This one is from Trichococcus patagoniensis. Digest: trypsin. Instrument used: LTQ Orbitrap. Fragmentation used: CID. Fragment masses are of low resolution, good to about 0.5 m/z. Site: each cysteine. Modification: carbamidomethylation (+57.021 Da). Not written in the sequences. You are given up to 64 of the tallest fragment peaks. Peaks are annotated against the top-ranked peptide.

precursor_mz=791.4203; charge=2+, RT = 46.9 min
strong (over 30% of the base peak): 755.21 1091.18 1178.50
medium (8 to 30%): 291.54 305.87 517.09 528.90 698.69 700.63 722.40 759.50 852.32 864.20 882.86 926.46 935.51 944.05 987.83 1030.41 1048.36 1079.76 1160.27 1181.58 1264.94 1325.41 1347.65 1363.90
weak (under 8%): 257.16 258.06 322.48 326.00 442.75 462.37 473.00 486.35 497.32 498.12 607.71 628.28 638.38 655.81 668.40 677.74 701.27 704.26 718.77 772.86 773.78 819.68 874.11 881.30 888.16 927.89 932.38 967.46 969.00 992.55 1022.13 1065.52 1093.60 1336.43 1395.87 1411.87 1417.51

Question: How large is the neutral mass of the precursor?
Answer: Multiplying (m/z − 1.00728) by 2 gives a neutral mass of 1580.826 Da.

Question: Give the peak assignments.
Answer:
y5: 517.09
y7 +AI: 701.27
y9 +NE: 944.05
y10 +F: 1091.18
y11 +S: 1178.50
y12 +F: 1325.41
y13++ +A: 698.69
b8: 881.30
y11-H2O: 1160.27
b5-H2O: 473.00
b8-NH3: 864.20
b10-NH3: 1048.36
b14-H2O: 1417.51
a13: 1336.43

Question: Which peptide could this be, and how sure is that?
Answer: ANAFSFNEAISLVAK (confidence 0.99)

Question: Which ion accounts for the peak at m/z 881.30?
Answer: The peak at m/z 881.30 is the ion b8, which here means the first 8 residues (ANAFSFNE), charge 1+.

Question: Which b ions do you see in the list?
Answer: b8.

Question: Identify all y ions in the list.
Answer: y5, y7, y9, y10, y11, y12 and y13.